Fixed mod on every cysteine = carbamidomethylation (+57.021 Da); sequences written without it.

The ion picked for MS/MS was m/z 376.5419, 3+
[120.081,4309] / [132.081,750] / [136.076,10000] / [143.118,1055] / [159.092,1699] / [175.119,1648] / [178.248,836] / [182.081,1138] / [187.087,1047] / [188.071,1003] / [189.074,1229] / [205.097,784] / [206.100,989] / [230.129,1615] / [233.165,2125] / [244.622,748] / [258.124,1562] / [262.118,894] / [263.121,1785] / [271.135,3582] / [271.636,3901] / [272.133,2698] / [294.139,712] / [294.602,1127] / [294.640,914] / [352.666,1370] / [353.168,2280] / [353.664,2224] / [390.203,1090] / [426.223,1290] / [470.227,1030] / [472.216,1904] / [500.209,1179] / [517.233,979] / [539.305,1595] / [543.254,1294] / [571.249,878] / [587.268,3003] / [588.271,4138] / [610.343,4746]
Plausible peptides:
1. FLAWALNHR (99%)
Elemental formula: C54H78N16O11
Calculated monoisotopic mass: 1126.6036 Da
Cleavages seen: 4 of 8
Labelled peaks: {"120.081": "immonium F", "159.092": "immonium W", "175.119": "y1", "205.097": "y3-17^2+", "233.165": "a2", "390.203": "y6-17^2+", "426.223": "y3", "539.305": "y4", "610.343": "y5"}

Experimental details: Source species: Moorella thermoacetica ATCC 39073. Sample conditions: strain: ATCC 39073. Cleavage enzyme: trypsin. The spectra come from Orbitrap Fusion Lumos, and fragmentation was by HCD.